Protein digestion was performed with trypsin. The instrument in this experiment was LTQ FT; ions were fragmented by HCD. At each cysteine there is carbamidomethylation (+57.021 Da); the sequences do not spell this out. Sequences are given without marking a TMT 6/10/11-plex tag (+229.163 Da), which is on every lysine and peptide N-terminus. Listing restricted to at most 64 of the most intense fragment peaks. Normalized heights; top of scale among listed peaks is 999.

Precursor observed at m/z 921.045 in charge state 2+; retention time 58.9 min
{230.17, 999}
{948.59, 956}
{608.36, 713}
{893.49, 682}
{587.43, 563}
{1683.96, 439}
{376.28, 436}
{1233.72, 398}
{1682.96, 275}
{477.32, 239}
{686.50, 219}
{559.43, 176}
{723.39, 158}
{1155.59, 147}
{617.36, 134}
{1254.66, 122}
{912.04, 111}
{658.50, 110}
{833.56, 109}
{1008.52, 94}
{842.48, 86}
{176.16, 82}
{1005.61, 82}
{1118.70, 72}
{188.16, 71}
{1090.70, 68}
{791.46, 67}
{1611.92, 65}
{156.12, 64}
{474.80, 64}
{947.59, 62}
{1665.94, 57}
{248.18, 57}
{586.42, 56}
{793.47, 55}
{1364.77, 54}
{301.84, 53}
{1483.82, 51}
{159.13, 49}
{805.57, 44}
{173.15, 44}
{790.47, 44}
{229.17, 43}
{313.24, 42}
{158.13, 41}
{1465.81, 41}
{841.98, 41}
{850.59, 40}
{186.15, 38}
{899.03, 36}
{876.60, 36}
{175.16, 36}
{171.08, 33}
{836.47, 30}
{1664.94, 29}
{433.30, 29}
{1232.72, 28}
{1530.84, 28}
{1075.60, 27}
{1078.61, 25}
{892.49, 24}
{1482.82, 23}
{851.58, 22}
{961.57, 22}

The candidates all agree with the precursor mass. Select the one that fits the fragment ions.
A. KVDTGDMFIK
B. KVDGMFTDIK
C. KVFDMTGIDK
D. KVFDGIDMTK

D: KVFDGIDMTK. Matched b and y ions per candidate: 6 for A, 6 for B, 10 for C and 19 for D.

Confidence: 0.99
Fragment annotation: y1 at 376.28; y2 at 477.32; y3 at 608.36; y4 at 723.39; y5 at 836.47; y6 at 893.49; y7 at 1008.52; y8 at 1155.59; y9 at 1254.66; b1 at 587.43; b2 at 686.50; b3 at 833.56; b4 at 948.59; b5 at 1005.61; b6 at 1118.70; b7 at 1233.72; b7(2+) at 617.36; b8 at 1364.77; b9 at 1465.81; a1 at 559.43; a2 at 658.50; a3 at 805.57; a6 at 1090.70; p-H2O(2+) at 912.04; cleaved tag at 230.17